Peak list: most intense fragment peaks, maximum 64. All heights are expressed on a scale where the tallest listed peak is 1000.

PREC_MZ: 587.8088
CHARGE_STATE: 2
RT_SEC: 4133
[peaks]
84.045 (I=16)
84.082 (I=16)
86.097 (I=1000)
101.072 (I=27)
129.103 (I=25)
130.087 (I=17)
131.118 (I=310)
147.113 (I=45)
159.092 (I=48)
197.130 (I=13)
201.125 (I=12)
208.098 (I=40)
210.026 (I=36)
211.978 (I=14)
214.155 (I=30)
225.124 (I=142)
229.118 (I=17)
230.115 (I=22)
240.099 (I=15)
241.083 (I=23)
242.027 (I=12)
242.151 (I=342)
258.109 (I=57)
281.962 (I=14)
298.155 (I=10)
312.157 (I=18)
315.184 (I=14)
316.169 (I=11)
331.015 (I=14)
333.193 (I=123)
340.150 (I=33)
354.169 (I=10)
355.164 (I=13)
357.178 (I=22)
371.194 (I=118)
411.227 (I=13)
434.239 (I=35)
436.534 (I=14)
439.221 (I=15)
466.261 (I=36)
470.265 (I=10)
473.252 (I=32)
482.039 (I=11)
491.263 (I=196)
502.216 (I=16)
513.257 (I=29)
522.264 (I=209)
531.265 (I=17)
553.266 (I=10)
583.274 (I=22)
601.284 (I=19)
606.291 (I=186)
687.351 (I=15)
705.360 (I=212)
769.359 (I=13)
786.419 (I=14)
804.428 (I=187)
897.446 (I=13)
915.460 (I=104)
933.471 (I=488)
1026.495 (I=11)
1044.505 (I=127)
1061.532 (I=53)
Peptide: IQEVVDGTWK 99%
Chemical formula: C53H83N13O17; Monoisotopic mass: 1173.6030 Da; Share of listed intensity explained: 84%; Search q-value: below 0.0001; Stretches of unproven order: none
Peak identities:
mz,ion
84.05,E-H2O immonium
84.08,K-NH3 immonium
86.10,L/I immonium
101.07,Q immonium
129.10,y1-H2O
130.09,y1-NH3
147.11,y1
159.09,W immonium
201.13,int. EV-CO
214.16,a2
225.12,b2-NH3
229.12,int. EV
230.12,int. QE-CO
240.10,int. QE-H2O
242.15,b2
258.11,int. QE
315.18,y2-H2O
316.17,y2-NH3
333.19,y2
354.17,b3-NH3
357.18,int. QEV
371.19,b3
434.24,y3
470.27,b4
473.25,y4-H2O
491.26,y4
522.26,y9-H2O 2+
531.27,y9 2+
606.29,y5
687.35,y6-H2O
705.36,y6
786.42,y7-H2O
804.43,y7
915.46,y8-H2O
933.47,y8
1044.51,y9-NH3
1061.53,y9

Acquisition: The sample was digested using trypsin. The spectra were recorded on Q Exactive.